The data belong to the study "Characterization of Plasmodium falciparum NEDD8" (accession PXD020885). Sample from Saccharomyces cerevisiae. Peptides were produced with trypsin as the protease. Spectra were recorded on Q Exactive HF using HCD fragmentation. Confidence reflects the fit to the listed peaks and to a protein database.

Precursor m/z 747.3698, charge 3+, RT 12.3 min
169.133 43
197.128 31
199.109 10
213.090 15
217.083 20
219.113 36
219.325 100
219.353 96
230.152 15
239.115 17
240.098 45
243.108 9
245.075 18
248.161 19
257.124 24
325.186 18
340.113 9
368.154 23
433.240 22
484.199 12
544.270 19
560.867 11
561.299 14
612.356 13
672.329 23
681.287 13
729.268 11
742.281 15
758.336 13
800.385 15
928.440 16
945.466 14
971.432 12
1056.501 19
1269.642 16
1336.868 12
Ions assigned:
| m/z | ion |
|---|---|
| 248.161 | y2 +TK |
| 433.240 | y4 +GQ |
| 561.299 | y5 +Q |
| 945.466 | y8 +QQQ |
| 1269.642 | y11 +PVQ |
| 245.075 | b2 +DE |
| 758.336 | b6 |
| 971.432 | b8 +NV |
| 230.152 | y2-H2O |
| 544.270 | y5-NH3 |
| 672.329 | y6-NH3 |
| 800.385 | y7-NH3 |
| 928.440 | y8-NH3 |
| 1056.501 | y9-NH3 |
| 484.199 | b4-H2O |
| 217.083 | a2 |
| 325.186 | internal-PVQ |
Shortlist:
1) DEKEQQNVPVQQQQQGQTK, probability 0.90
Mods: none | Mass error: +2.1 ppm | Cleavages seen: 7 of 18 | Protein: OTU domain-containing protein 2 (OTU2, P38747) | Protein positions: 98-116 | Taxon: Saccharomyces cerevisiae | Precursor neutral mass: 2239.088 Da